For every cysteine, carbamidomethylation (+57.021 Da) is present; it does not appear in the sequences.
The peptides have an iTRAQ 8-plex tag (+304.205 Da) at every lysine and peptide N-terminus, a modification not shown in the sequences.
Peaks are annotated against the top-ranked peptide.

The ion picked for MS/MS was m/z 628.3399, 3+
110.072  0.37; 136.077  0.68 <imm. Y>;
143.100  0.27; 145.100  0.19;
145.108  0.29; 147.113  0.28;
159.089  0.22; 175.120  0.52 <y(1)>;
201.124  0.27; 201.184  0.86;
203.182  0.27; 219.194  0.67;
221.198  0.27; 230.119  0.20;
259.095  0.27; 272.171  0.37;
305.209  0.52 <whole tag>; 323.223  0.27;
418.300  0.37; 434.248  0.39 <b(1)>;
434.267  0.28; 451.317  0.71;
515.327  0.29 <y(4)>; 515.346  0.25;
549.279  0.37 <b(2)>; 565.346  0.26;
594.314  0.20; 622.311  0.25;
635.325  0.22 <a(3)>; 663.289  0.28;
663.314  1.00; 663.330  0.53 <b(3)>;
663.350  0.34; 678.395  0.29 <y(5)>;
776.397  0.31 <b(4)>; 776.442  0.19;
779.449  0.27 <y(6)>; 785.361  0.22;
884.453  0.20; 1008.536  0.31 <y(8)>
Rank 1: EDNIVTQTYLNLR [99%]
Modified residues: only the fixed ones; Explained intensity: 33%; Backbone bonds with an ion: 9 of 12; Residues whose order the peaks leave open: T6-Q7, L10-L12

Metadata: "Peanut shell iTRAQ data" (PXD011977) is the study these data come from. The sample was obtained from Arachis hypogaea. Sample details: run type: fraction series; material: shell; extract: high-pH reversed-phase peptide fraction; itraq channels: mixed treatment conditions. The digest was prepared with trypsin. Spectra were acquired on TripleTOF 5600.